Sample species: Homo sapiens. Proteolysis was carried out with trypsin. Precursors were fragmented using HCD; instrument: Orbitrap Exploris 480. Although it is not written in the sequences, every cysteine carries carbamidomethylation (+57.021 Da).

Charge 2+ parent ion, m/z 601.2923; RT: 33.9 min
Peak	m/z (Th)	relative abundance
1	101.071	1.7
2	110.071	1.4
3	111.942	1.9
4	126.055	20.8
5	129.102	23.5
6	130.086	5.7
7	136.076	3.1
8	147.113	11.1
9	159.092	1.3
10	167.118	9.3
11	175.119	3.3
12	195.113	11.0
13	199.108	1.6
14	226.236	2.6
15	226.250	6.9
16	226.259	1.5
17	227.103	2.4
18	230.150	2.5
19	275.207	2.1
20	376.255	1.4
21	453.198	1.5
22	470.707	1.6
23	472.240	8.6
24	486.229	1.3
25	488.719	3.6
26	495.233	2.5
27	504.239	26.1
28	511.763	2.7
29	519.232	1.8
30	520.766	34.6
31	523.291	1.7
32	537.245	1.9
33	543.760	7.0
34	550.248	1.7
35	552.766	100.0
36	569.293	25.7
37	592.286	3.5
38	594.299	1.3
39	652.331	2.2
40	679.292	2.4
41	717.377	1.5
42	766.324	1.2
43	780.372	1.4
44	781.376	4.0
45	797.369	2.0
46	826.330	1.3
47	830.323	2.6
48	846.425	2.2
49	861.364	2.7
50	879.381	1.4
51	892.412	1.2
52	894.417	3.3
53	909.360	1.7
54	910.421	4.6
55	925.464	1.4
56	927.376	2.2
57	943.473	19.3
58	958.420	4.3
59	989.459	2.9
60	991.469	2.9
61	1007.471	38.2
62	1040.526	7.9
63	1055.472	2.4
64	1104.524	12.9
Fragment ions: y1 +K = 147.113 | y2 +K = 275.207 | y3 +T = 376.255 | y4 +M[Oxidation] = 523.291 | y5 +E = 652.331 | y6 +E = 781.376 | y7 +E = 910.421 | y8 +P = 1007.471 | y8^2 = 504.239 | y9 +P = 1104.524 | y9^2 = 552.766 | b2 +PP = 195.113 | b5 +PEE = 550.248 | b6 +E = 679.292 | b7 +M[Oxidation] = 826.330 | b8 +T = 927.376 | b9 +K = 1055.472 | y1-H2O = 129.102 | y1-NH3 = 130.086 | y6-CH4SO = 717.377 | y7-CH4SO = 846.425 | y7-H2O = 892.412 | y8-CH4SO = 943.473 | y8-H2O = 989.459 | y8-CH4SO^2 = 472.240 | y8-H2O^2 = 495.233 | y9-CH4SO = 1040.526 | y9-CH4SO^2 = 520.766 | y9-H2O^2 = 543.760 | b8-H2O = 909.360 | b9-CH4SO = 991.469 | b9-H2O^2 = 519.232 | a2 = 167.118 | p-CH4SO^2 = 569.293 | p-H2O^2 = 592.286 | int PE-CO = 199.108 | int PE = 227.103 | int TK = 230.150 | int PPEE = 453.198
Interpretation: PPPEEEM[Oxidation]TKK [confident, 99%]
Error: +0.3 ppm | Cleavages seen: 9 of 9 | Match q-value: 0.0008 | Cleavage: one end was not made by the enzyme | Order not fixed by the main ion series: none